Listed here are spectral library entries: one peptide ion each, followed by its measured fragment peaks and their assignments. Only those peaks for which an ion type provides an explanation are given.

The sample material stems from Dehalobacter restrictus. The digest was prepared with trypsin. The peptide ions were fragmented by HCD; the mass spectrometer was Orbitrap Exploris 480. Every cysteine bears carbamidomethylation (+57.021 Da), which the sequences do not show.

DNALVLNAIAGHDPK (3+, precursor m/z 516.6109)
129.102, 0.15 "y1-H2O"
147.113, 0.15 "y1"
157.133, 0.10 "int. AL-CO"
185.128, 0.18 "int. AL"
185.165, 0.33 "int. LV-CO"
202.082, 0.16 "a2"
212.067, 0.14 "b2-H2O"
213.051, 0.17 "b2-NH3"
213.160, 0.21 "int. LV"
226.156, 0.10 "y2-H2O"
228.134, 0.12 "int. LN"
230.077, 0.90 "b2"
244.166, 1.00 "y2"
253.093, 0.08 "int. HD"
284.088, 0.08 "b3-NH3"
284.197, 0.09 "int. ALV"
299.172, 0.21 "int. NAL"
301.114, 0.47 "b3"
310.115, 0.15 "int. GHD"
327.203, 0.10 "int. VLN"
381.152, 0.40 "int. AGHD"
398.240, 0.12 "int. NALV"
414.197, 0.09 "b4"
518.281, 0.08 "y10++"
553.273, 0.20 "y5"
624.309, 0.47 "y6"
737.392, 0.19 "y7"
808.430, 0.20 "y8"
922.473, 0.31 "y9"
1035.555, 0.12 "y10"
Confidence in the match: 99%

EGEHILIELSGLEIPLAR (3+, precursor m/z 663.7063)
110.071, 0.07 "imm H"
143.118, 0.11 "int. GL-CO"
171.113, 0.09 "int. GL"
175.119, 0.16 "y1"
201.123, 0.09 "int. LS"
215.139, 0.14 "int. IE-CO"
228.650, 0.14 "y4++"
243.134, 0.16 "int. IE"
387.187, 0.06 "int. ELSG"
439.266, 0.11 "y4-NH3"
453.173, 0.09 "b4"
456.293, 1.00 "y4"
461.238, 0.06 "b8++"
538.261, 0.08 "a5"
548.246, 0.06 "b5-H2O"
566.257, 0.23 "b5"
569.377, 0.50 "y5"
661.330, 0.12 "b6-H2O"
679.340, 0.31 "b6"
698.419, 0.65 "y6"
774.416, 0.08 "b7-H2O"
792.424, 0.24 "b7"
811.503, 0.12 "y7"
868.524, 0.33 "y8"
903.456, 0.09 "b8-H2O"
921.467, 0.47 "b8"
955.556, 0.29 "y9"
1034.552, 0.10 "b9"
1160.596, 0.15 "b11-H2O"
1178.603, 0.10 "b11"
Confidence in the match: 99%

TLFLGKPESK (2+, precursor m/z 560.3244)
120.081, 0.31 "imm F"
129.102, 0.13 "y1-H2O"
130.086, 0.03 "y1-NH3"
147.113, 0.05 "y1"
186.124, 0.16 "int. GK"
187.144, 1.00 "a2"
215.139, 0.46 "b2"
216.133, 0.02 "y2-H2O"
227.103, 0.03 "int. PE"
233.165, 0.18 "int. LF-CO"
234.145, 0.17 "y2"
261.160, 0.08 "int. LF"
299.208, 0.02 "int. LGK"
314.135, 0.03 "int. PES"
362.207, 0.15 "b3"
379.724, 0.04 "y7++"
412.219, 0.02 "int. GKPE"
442.230, 0.05 "y4-H2O"
446.276, 0.02 "int. FLGK"
453.258, 0.15 "y8++"
460.240, 0.54 "y4"
509.800, 0.03 "y9++"
588.335, 0.05 "y5"
627.346, 0.04 "y6-H2O"
645.356, 0.48 "y6"
740.430, 0.03 "b7-NH3"
758.440, 0.34 "y7"
887.499, 0.03 "y8-H2O"
905.508, 0.48 "y8"
Confidence in the match: 99%